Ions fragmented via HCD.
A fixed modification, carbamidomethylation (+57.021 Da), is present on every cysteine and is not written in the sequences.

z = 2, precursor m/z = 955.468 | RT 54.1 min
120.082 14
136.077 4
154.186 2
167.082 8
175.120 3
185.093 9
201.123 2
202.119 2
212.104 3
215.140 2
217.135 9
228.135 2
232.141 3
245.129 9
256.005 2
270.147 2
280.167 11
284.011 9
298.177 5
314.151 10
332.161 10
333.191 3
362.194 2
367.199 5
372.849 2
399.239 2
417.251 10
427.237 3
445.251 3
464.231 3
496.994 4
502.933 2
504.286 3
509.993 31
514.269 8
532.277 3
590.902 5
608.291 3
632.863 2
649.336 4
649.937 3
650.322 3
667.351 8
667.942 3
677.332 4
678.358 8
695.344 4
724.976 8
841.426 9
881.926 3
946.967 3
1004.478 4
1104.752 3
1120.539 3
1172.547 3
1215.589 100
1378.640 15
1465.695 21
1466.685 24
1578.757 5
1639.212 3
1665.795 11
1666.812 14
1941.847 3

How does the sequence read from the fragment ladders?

The precursor has m/z 955.468 and charge 2+, which gives a neutral mass of 1908.921 Da.

y series read C-terminus first; origin at water plus a proton (19.018):
y1 175.120: +156.102 = R
y2 232.141: +57.021 = G
y3 333.191: +101.050 = T
y4 464.231: +131.040 = M
y6 678.358: +214.127 = a gap that could be L/I + T
y7 841.426: +163.068 = Y
y8 1004.478: +163.052 = Y
y10 1215.589: +211.111 = a gap that could be N + P
y11 1378.640: +163.051 = Y
y13 1578.757: +200.117 = a gap that could be L/I + S, or T + V
y14 1665.795: +87.038 = S
Gap from the last y ion to MH+: 244.13 = a gap that could be F + P, or L/I + M

b series, read from the N-terminus, starting from a proton (1.007):
b2 245.129: +244.122 = a gap that could be F + P, or L/I + M
b3 332.161: +87.032 = S
b4 445.251: +113.090 = L/I
b5 532.277: +87.026 = S
b6 695.344: +163.067 = Y

The steps fix <244.122>SLSY<211.111>YY<214.127>MTGR, where a mass stands for residues that they leave open. L is written for L/I.

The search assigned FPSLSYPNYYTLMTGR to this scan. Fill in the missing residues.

244.122 = FP (calculated 244.121)
211.111 = PN (calculated 211.096)
214.127 = TL (calculated 214.132)
Total: 1908.908 Da calculated, 1908.921 Da from the precursor.

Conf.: 99%
Peak assignments:
120.08,imm. F
136.08,imm. Y
167.08,int. PS-18
175.12,y1
185.09,int. PS
201.12,int. SL
212.10,int. PN
215.14,int. TL
217.14,a2
232.14,y2
245.13,b2
280.17,int. PSL-18
298.18,int. PSL
314.15,b3-18
332.16,b3
333.19,y3
417.25,a4
427.24,b4-18
445.25,b4
464.23,y4
504.29,a5
514.27,b5-18
532.28,b5
608.29,y10^2
667.35,a6
677.33,b6-18
678.36,y6
695.34,b6
841.43,y7
881.93,y15^2
946.97,p-17^2
1004.48,y8
1215.59,y10
1378.64,y11
1465.70,y12
1466.69,y12 isotope
1578.76,y13
1665.80,y14
1666.81,y14 isotope